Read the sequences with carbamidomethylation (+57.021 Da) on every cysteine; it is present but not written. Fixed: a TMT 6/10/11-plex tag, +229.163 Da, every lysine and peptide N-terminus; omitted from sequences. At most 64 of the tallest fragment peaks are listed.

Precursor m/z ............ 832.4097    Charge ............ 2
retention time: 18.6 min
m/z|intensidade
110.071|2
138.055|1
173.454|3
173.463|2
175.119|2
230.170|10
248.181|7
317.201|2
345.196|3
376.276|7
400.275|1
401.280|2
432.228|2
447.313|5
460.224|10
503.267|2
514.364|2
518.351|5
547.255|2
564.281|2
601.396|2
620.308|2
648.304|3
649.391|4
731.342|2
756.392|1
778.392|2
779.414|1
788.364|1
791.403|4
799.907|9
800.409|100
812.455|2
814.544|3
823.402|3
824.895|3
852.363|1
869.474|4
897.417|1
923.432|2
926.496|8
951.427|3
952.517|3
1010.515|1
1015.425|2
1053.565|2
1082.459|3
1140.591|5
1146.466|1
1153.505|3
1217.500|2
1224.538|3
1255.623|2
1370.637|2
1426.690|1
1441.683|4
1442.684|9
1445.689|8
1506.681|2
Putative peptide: DN(deam)STM(ox)GYMAAK (0.99)
Chemical formula: C64[13C]8H116N14[15N]2O24S2
Precursor mass error: +3.0 ppm
Explained intensity: 68%
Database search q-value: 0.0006
Source protein: Heat shock protein HSP 90-alpha (HSP90AA1, P07900)
Protein's organism: Homo sapiens
Peak labels: whole tag at 230.170; a1 at 317.201; b1 at 345.196; y1 at 376.276; a2 at 432.228; y2 at 447.313; b2 at 460.224; y3 at 518.351; b3 at 547.255; a4 at 620.308; b4 at 648.304; y4 at 649.391; b5-CH4SO at 731.342; b6-CH4SO at 788.364; precursor-CH4SO(2+) at 800.409; y5 at 812.455; precursor-H2O(2+) at 823.402; b6 at 852.363; y6 at 869.474; b7-CH4SO at 951.427; y7-CH4SO at 952.517; b7 at 1015.425; y8-CH4SO at 1053.565; b8-CH4SO at 1082.459; y9-CH4SO at 1140.591; b8 at 1146.466; b9-CH4SO at 1153.505; b9 at 1217.500; b10-CH4SO at 1224.538; y10-CH4SO at 1255.623

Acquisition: Taxon: Homo sapiens. Conditions of this sample: material: sperm from semen; clinical group: normal. The protease used was trypsin. Instrument: Orbitrap Fusion (fragmentation by HCD).